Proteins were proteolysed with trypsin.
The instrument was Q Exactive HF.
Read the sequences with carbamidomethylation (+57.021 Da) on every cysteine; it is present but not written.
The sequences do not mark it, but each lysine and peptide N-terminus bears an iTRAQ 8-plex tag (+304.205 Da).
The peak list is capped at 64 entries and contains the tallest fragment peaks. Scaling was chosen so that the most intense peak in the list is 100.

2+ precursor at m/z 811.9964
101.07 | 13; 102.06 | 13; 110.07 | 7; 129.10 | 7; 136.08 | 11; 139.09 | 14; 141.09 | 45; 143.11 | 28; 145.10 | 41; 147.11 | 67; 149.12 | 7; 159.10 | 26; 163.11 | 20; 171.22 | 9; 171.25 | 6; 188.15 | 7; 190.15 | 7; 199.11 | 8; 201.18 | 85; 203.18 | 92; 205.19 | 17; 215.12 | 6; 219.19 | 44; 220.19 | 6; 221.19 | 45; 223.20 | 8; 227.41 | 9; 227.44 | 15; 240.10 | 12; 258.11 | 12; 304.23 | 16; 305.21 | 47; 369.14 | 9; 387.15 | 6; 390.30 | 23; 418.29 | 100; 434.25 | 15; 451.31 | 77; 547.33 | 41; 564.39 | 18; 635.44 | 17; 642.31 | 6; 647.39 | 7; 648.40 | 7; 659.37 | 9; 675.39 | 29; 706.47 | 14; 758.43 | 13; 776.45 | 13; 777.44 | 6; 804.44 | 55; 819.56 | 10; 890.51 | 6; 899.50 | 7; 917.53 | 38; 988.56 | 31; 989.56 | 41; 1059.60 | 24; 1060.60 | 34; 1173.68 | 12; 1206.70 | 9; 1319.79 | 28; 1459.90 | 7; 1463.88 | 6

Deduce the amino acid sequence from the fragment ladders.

For precursor m/z 811.9964 and charge 2+: neutral mass 1621.978 Da.

y series read C-terminus first; origin at water plus a proton (19.018):
y1 451.31: +432.29 = K(+304.21)
y3 635.44: +184.13 = a gap consistent with A + L/I
y4 706.47: +71.03 = A
y5 819.56: +113.09 = L/I
Gap between the last y ion and the whole peptide (MH+): 803.43 = unidentified residues

b series, N-terminal end first, starting from the mass of a proton (1.007):
b1 418.29: +417.28 = L/I with the terminal +304.21
b2 547.33: +129.04 = E
b3 675.39: +128.06 = Q
b4 804.44: +129.05 = E
b5 917.53: +113.09 = L/I
b6 988.56: +71.03 = A
b7 1059.60: +71.04 = A
MH+ - H2O - last b ion: 545.37 = a gap consistent with K(+304.21) + L/I

The complement of y 451.31 lies 113.08 from b 1059.60: L/I

The matching sequence is IEQELAAIK, which has a calculated mass of 1621.986 Da. These steps cannot tell L from I.

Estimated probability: 99%
Ion assignments:
| m/z | ion |
|---|---|
| 101.07 | immonium Q |
| 102.06 | immonium E |
| 387.15 | internal EQE |
| 390.30 | a1 |
| 418.29 | b1 |
| 451.31 | y1 |
| 547.33 | b2 |
| 635.44 | y3 |
| 647.39 | a3 |
| 675.39 | b3 |
| 706.47 | y4 |
| 804.44 | b4 |
| 819.56 | y5 |
| 899.50 | b5-H2O |
| 917.53 | b5 |
| 988.56 | b6 |
| 1059.60 | b7 |